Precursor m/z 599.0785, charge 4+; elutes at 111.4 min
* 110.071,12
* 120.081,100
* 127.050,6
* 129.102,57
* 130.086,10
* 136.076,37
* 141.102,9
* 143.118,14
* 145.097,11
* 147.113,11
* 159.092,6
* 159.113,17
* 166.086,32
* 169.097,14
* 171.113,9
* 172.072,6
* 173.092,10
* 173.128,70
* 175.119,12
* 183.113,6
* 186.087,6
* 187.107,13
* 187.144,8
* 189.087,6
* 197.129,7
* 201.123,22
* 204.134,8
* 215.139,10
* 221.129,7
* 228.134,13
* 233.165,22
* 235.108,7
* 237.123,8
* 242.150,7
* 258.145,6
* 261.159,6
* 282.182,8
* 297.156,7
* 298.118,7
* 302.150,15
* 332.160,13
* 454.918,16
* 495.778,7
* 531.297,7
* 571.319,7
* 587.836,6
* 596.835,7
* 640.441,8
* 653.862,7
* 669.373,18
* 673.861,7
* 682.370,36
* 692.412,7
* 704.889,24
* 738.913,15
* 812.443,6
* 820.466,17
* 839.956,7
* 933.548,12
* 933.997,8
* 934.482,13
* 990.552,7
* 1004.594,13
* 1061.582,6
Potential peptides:
- ISVAGVTSGNVAYLAHAIH(cam)QVTK: very low
- ISVAGVTSGNVAYLAH(cam)AIHQVTK: very low
The doubt is over which residue is modified.
Observed mass: 2392.285 Da
Marked peaks, taking the likeliest candidate:
147.11 → y1
669.37 → y5
990.55 → y8
495.78 → y8(2+)
1061.58 → y9
531.30 → y9(2+)
587.84 → y10(2+)
704.89 → y12(2+)
839.96 → y15(2+)
934.00 → y17(2+)
201.12 → b2
129.10 → y1-H2O
130.09 → y1-NH3
183.11 → b2-H2O
282.18 → b3-H2O
173.13 → a2
228.13 → internal VAG
258.15 → internal SVA
110.07 → imm(H)
136.08 → imm(Y)

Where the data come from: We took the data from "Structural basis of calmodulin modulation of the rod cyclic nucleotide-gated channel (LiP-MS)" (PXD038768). Source organism: Bos taurus. The sample: material: rod outer segment membranes. Protein cleavage by trypsin. Note that the data were acquired on Orbitrap Exploris 480 with HCD fragmentation.